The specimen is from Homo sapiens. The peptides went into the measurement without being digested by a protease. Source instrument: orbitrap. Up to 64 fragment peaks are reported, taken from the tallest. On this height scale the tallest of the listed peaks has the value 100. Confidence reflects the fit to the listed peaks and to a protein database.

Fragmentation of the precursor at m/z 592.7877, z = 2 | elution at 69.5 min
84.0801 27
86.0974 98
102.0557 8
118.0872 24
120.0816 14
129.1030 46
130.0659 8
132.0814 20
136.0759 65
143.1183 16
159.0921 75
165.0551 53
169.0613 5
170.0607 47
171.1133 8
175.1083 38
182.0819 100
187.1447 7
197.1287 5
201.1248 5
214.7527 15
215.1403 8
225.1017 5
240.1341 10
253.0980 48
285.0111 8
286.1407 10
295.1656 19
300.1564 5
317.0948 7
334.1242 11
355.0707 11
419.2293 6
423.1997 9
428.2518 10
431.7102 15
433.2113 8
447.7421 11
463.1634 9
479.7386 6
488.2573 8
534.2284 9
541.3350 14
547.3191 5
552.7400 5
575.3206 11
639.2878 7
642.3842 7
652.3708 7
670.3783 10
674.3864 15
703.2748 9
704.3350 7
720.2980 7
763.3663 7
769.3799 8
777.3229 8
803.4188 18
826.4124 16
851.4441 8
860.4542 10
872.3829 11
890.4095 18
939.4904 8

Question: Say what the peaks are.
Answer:
y1 182.0819
y2 295.1656
y7 851.4441
b2 334.1242
b3 463.1634
b5 720.2980
b7 890.4095
b5-NH3 703.2748
b7-CH4SO 826.4124
b7-H2O 872.3829
b8-CH4SO 939.4904
internal ELG 300.1564
internal KELG 428.2518
K-NH3 immonium 84.0801
L/I immonium 86.0974
E immonium 102.0557
Y immonium 136.0759
W immonium 159.0921

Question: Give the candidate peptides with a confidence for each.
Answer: WM[Oxidation]EKELGLY, probability 98%